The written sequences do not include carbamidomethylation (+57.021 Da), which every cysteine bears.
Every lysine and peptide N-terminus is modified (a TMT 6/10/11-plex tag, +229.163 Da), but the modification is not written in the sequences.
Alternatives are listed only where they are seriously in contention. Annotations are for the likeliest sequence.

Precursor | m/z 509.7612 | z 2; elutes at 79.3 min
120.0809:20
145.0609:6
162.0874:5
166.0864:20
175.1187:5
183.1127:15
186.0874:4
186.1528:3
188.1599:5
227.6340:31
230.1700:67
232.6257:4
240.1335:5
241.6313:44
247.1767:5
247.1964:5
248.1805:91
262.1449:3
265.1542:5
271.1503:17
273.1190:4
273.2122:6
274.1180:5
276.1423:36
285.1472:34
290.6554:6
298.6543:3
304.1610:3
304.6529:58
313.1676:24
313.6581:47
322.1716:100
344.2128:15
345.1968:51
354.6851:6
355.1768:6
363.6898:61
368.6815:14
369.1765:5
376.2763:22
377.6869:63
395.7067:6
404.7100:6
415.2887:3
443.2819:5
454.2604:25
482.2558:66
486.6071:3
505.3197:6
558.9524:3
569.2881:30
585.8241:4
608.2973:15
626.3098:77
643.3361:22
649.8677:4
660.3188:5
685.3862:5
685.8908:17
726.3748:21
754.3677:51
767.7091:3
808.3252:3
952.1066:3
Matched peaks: {"imm. F": 120.0809, "SG internal": 145.0609, "y1": 166.0864, "GQ internal": 186.0874, "whole tag": 230.1700, "y2": 265.1542, "SGQ internal": 273.1190, "b4-H2O++": 304.6529, "b4++": 313.6581, "b1": 345.1968, "b5-H2O++": 368.6815, "b5-NH3++": 369.1765, "b5++": 377.6869, "a2": 454.2604, "b2": 482.2558, "b3": 569.2881, "b4-H2O": 608.2973, "b4": 626.3098, "a5": 726.3748, "b5": 754.3677}
Assignment: DHSGQVF
Probability: 98%
Modified residues: only the fixed ones
Molecular formula: C42[13C]4H68N11[15N]O14
Calculated monoisotopic mass: 1017.5082 Da
Share of listed intensity explained: 49%
Taxon: Homo sapiens
Observed mass: 1017.508 Da
Residues the ladder does not order: none

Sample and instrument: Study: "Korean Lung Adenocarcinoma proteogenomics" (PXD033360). The analysed material came from Homo sapiens. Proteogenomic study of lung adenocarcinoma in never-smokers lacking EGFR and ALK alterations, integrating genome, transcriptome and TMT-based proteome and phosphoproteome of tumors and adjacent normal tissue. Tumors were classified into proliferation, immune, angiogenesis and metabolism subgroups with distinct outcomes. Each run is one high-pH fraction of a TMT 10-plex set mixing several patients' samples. Experimental condition: material: lung tissue; clinical group: never-smoker lung adenocarcinoma without EGFR or ALK alteration; extract: tryptic peptides, high-pH reversed-phase fraction, global proteome; fraction: 12. Proteolysis: trypsin. Fragment spectra were generated by HCD and measured on Q Exactive.